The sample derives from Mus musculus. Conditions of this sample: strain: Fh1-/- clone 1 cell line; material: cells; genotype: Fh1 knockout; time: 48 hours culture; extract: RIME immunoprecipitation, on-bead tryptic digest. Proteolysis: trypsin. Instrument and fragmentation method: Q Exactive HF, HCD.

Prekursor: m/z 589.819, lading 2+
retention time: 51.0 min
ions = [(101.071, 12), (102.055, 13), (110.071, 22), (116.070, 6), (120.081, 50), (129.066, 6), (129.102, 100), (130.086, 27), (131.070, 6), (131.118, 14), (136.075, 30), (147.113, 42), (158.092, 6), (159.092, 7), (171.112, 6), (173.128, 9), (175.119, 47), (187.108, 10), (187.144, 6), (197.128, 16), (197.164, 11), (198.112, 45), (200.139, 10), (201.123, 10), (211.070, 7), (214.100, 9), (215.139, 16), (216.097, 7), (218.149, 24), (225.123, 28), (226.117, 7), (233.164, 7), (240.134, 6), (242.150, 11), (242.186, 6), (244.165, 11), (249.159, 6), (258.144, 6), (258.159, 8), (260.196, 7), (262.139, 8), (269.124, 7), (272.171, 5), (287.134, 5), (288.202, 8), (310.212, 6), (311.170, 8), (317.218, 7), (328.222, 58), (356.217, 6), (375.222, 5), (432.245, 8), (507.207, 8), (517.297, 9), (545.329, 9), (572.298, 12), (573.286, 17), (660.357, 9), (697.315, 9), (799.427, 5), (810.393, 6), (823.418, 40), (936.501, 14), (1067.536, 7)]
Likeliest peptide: K(glut)LYDIDVAK
Estimated confidence: good, 90%
Next best: -
Modifications: glutarylation on K1
Formula: C54H87N11O18
Theoretical neutral mass: 1177.6231 Da
Intensity explained: 44%
Bond coverage: 8 of 8
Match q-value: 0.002
Protein match: Large ribosomal subunit protein uL23 (Rpl23a, P62751)
Position in protein: 115-123
Organism: Mus musculus
Precursor neutral mass: 1177.623 Da
Annotation: {"y1": 147.11, "y2": 218.15, "y3": 317.22, "y4": 432.25, "y5": 545.33, "y6": 660.36, "y7": 823.42, "y8": 936.50, "b2": 356.22, "y1-18": 129.10, "y1-17": 130.09, "y2-18": 200.14, "y2-17": 201.12, "a1": 215.14, "a2": 328.22, "int(YDID)": 507.21, "imm. Y": 136.08}